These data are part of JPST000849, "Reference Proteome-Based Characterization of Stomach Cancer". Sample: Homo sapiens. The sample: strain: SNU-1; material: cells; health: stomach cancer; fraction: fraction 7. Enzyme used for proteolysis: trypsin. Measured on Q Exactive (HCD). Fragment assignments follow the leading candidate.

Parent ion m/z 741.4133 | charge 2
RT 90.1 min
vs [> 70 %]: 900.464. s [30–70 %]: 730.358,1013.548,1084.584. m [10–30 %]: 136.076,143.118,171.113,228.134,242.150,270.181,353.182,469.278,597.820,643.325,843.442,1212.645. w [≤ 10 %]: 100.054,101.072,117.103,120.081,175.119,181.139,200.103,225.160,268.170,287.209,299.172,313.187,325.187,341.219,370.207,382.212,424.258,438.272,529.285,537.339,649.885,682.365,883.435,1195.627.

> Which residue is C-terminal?
R (arginine).

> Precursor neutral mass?
Result 1480.812 Da; calc: (m/z − 1.00728) × 2.

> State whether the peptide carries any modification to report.
Yes. To be listed: a heavy SILAC label on R14.

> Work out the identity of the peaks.
y1+ +R[+6.0201] = 181.139 | y2+ +S = 268.170 | y3+ +N = 382.212 | y4+ +F = 529.285 | y5+ +N = 643.325 | y6+ +S = 730.358 | y7+ +L = 843.442 | y8+ +G = 900.464 | y9+ +L = 1013.548 | y10+ +A = 1084.584 | y11+ +Q = 1212.645 | b2+ +GL = 171.113 | b3+ +V = 270.181 | b5+ +QA = 469.278 | y8-NH3+ = 883.435 | y11-NH3+ = 1195.627 | y11-H2O++ = 597.820 | a2+ = 143.118 | internal QA = 200.103 | internal VQ = 228.134 | internal ALG = 242.150 | internal VQA = 299.172 | internal QAL = 313.187 | internal LVQ = 341.219 | internal QALG = 370.207 | imm. Q = 101.072 | imm. F = 120.081

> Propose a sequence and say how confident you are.
GLVQALGLSNFNSR[+6.0201]
Confidence: 99%